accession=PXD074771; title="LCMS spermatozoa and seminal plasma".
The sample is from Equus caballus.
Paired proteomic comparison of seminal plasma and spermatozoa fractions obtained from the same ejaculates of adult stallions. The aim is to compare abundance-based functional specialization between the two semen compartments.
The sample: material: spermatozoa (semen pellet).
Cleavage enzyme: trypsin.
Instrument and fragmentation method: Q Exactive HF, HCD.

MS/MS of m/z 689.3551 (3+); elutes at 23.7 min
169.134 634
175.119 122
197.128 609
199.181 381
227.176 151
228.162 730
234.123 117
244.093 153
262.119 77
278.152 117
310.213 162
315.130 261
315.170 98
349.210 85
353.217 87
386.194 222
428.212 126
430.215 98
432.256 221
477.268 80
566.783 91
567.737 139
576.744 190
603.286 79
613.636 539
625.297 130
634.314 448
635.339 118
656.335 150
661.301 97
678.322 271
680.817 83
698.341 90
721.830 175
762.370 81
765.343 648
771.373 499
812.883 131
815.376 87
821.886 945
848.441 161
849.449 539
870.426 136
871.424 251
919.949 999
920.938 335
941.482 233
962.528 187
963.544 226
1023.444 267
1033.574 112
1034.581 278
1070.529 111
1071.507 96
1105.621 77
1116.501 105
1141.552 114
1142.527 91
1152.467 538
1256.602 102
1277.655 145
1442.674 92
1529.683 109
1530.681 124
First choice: VKPVLSGEDAEAVHSDASVR (confidence 99%)
PTMs: none
Chemical formula: C87H144N26O32
Precursor error: -0.3 ppm
Share of listed intensity explained: 44%
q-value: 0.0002
Measured neutral mass: 2065.043 Da
Residues whose order the peaks leave open: G7-E8, A12-V13, S15-D16, A17-V19
Assigned peaks: 175.119 y1, 310.213 int PVL, 386.194 y7++, 432.256 y4, 613.636 y18+++, 634.314 y6, 656.335 y19+++, 721.830 y14++, 765.343 y15++, 771.373 y7, 812.883 y16-H2O++, 821.886 y16++, 871.424 y17++, 919.949 y18++, 941.482 y9, 1070.529 y10, 1141.552 y11, 1256.602 y12, 1277.655 b13-H2O, 1442.674 y14, 1529.683 y15, 1530.681 y15 isotope